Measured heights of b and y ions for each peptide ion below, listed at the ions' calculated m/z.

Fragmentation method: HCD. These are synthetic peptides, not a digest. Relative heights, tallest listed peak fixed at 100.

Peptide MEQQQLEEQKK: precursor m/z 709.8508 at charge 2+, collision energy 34
> 147.113=61 = y1
> 261.090=100 = b2
> 275.208=54 = y2
> 389.149=63 = b3
> 403.266=36 = y3
> 517.208=30 = b4
> 532.309=76 = y4
> 644.331=11 = y10++
> 645.266=30 = b5
> 661.352=82 = y5
> 774.436=97 = y6
> 902.494=76 = y7
> 1030.553=59 = y8
> 1158.611=40 = y9
> 1287.654=9 = y10

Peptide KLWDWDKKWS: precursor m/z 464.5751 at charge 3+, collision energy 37
> 106.050=87 = y1
> 242.186=33 = b2
> 292.129=53 = y2
> 420.224=100 = y3
> 425.216=20 = y6++
> 428.266=13 = b3
> 482.730=20 = y7++
> 543.293=53 = b4
> 548.319=73 = y4
> 575.769=13 = y8++
> 632.311=13 = y9++
> 663.346=47 = y5
> 844.399=13 = b6
> 849.425=40 = y6
> 964.452=60 = y7
> 972.494=27 = b7
> 1150.532=13 = y8

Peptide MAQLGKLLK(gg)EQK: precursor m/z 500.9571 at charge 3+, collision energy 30
> 147.113=8 = y1
> 203.085=22 = b2
> 275.171=9 = y2
> 331.143=16 = b3
> 380.222=1 = y5++
> 404.214=8 = y3
> 428.260=5 = b8++
> 436.764=1 = y6++
> 444.228=2 = b4
> 500.811=9 = y7++
> 529.322=41 = y8++
> 585.864=55 = y9++
> 646.352=21 = y4
> 649.893=40 = y10++
> 685.412=100 = y11++
> 742.428=3 = b7
> 759.436=17 = y5
> 855.512=2 = b8
> 872.520=17 = y6
> 1000.615=2 = y7
> 1057.636=12 = y8
> 1170.720=4 = y9

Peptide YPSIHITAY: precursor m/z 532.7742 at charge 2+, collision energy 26
> 182.081=56 = y1
> 253.118=39 = y2
> 261.123=17 = b2
> 299.653=1 = b5++
> 348.155=2 = b3
> 354.166=12 = y3
> 356.195=4 = b6++
> 406.719=27 = b7++
> 442.237=43 = b8++
> 451.243=100 = y8++
> 461.239=1 = b4
> 467.250=5 = y4
> 598.298=14 = b5
> 604.309=7 = y5
> 711.382=22 = b6
> 717.393=3 = y6
> 804.425=30 = y7
> 812.430=23 = b7
> 883.467=31 = b8
> 901.478=37 = y8

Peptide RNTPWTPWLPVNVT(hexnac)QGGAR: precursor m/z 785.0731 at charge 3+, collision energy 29
> 175.119=4 = y1
> 372.199=8 = b3
> 427.219=8 = b7++
> 520.259=7 = b8++
> 576.801=14 = b9++
> 601.312=7 = y10++
> 625.327=9 = b10++
> 655.331=7 = b5
> 756.379=81 = b6
> 781.417=5 = b13++
> 792.385=18 = y6
> 1005.496=17 = y8
> 1039.511=65 = b8
> 1152.595=85 = b9
> 1201.617=100 = y10

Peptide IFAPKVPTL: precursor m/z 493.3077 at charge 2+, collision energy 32
> 132.102=34 = y1
> 261.160=100 = b2
> 327.713=14 = y6++
> 330.202=70 = y3
> 332.197=10 = b3
> 429.271=13 = y4
> 654.419=68 = y6
> 656.413=12 = b6
> 725.456=48 = y7
> 854.513=8 = b8
> 872.524=8 = y8

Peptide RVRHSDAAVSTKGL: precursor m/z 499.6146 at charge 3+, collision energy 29
> 132.102=6 = y1
> 189.123=22 = y2
> 317.218=14 = y3
> 376.202=47 = b6++
> 447.239=11 = b8++
> 496.773=36 = b9++
> 505.298=6 = y5
> 540.289=44 = b10++
> 590.813=100 = b11++
> 654.860=61 = b12++
> 683.371=3 = b13++
> 746.441=6 = y8

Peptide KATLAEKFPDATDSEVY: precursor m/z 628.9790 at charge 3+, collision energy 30
> 182.081=100 = y1
> 200.139=3 = b2
> 281.150=13 = y2
> 301.187=3 = b3
> 414.271=4 = b4
> 485.308=6 = b5
> 551.301=2 = b10++
> 586.819=4 = b11++
> 614.351=9 = b6
> 637.343=5 = b12++
> 694.856=20 = b13++
> 738.372=14 = b14++
> 742.446=3 = b7
> 802.894=57 = b15++
> 852.428=18 = b16++
> 889.514=7 = b8
> 1101.594=3 = b10
> 1172.631=1 = b11